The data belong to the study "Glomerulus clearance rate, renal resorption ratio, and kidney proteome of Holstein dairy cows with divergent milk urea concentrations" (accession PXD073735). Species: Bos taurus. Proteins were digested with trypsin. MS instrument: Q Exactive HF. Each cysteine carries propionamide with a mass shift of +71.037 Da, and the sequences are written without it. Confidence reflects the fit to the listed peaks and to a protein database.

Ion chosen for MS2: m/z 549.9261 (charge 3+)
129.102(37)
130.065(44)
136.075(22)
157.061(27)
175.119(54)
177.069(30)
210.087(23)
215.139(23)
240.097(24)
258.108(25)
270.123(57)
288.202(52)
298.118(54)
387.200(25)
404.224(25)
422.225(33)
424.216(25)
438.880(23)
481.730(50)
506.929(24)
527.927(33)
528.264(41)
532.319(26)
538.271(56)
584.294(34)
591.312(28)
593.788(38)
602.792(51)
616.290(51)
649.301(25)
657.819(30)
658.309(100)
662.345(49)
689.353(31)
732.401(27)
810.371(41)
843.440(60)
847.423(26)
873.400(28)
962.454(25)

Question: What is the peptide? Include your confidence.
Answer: EWQELDDAEKTQR
Assignment confidence: almost certain, 99%

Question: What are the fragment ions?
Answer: [(175.119, "y1"), (240.097, "int QE-H2O"), (258.108, "int QE"), (298.118, "b2-H2O"), (387.200, "y3-NH3"), (404.224, "y3"), (424.216, "y7++"), (481.730, "y8++"), (532.319, "y4"), (538.271, "y9++"), (593.788, "y10-H2O++"), (602.792, "y10++"), (657.819, "y11-H2O++"), (658.309, "y11-NH3++"), (732.401, "y6"), (847.423, "y7"), (962.454, "y8")]